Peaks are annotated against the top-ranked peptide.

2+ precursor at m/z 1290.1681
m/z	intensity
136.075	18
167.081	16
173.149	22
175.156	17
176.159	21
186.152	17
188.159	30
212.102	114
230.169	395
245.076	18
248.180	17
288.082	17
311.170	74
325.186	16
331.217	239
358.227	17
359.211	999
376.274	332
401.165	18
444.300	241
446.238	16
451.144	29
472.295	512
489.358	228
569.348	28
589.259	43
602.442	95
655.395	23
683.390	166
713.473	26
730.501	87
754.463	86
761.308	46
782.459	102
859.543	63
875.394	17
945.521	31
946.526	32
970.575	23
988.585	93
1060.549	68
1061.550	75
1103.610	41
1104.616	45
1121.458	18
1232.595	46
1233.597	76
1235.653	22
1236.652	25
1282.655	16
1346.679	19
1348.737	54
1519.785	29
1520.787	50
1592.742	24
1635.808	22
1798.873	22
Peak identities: imm(Y) 136.075 | internal PN 212.102 | tag ion 230.169 | internal DE 245.076 | internal DGD 288.082 | internal PNV 311.170 | internal IPN 325.186 | a1 331.217 | b1 359.211 | y1 376.274 | internal DGDL 401.165 | a2 444.300 | internal YDGD 451.144 | b2 472.295 | y2 489.358 | b3 569.348 | internal PNVYD 589.259 | y3 602.442 | a4 655.395 | b4 683.390 | y4-NH3 713.473 | y4 730.501 | a5 754.463 | b5 782.459 | y5 859.543 | b6 945.521 | b6+i 946.526 | y6-H2O 970.575 | y6 988.585 | b7 1060.549 | b7+i 1061.550 | y7 1103.610 | y7+i 1104.616 | b9 1232.595 | y11 1519.785 | y11+i 1520.787
Call: (+229.16)-EIPNVYDGDLMDEEQILK(+229.16) - 0.99
Elemental formula: C108[13C]8H185N23[15N]2O38S
Theoretical neutral mass: 2578.3242 Da
Mass error: -1.0 ppm
Explained intensity: 89%
Neutral mass: 2578.322 Da

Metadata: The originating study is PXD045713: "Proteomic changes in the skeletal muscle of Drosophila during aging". The specimen is from Drosophila melanogaster. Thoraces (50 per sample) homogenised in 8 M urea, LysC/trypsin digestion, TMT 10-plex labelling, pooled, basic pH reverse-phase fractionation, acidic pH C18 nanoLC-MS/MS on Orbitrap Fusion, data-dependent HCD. Experimental condition: run type: fraction series; strain: w1118; material: thorax (skeletal muscle), male; mixed conditions: age 1 week and 8 weeks; fraction: 4. Proteins were digested with trypsin. Run on Orbitrap Fusion, fragmented with HCD.